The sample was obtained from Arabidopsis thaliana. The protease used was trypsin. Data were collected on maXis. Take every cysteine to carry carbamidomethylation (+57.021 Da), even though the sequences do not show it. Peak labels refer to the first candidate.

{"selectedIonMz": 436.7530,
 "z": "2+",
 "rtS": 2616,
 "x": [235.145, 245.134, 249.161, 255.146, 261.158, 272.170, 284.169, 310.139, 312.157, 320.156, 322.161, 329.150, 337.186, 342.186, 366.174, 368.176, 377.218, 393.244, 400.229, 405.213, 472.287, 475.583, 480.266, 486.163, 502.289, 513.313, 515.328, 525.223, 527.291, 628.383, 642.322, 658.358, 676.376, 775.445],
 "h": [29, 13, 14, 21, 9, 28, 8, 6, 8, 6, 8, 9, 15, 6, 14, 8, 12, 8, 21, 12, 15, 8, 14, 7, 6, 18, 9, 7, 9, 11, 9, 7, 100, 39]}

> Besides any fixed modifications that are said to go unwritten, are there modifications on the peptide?
No modification to report.

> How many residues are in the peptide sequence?
Residue count: 7.

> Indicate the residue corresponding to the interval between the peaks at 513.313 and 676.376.
The peaks are 163.063 apart, matching tyrosine (Y) with residue mass 163.063.

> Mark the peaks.
255.146: y2-NH3 | 272.170: y2 | 400.229: y3 | 405.213: int. YLQ | 513.313: y4 | 676.376: y5 | 775.445: y6

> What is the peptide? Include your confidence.
1) PVYLQPR [high, 99%]

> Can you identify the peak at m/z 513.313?
m/z 513.313 is due to y4, that is, the last 4 residues (LQPR), charge 1+.

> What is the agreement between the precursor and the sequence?
The error is -0.2 ppm, given a calculated m/z of 436.7531.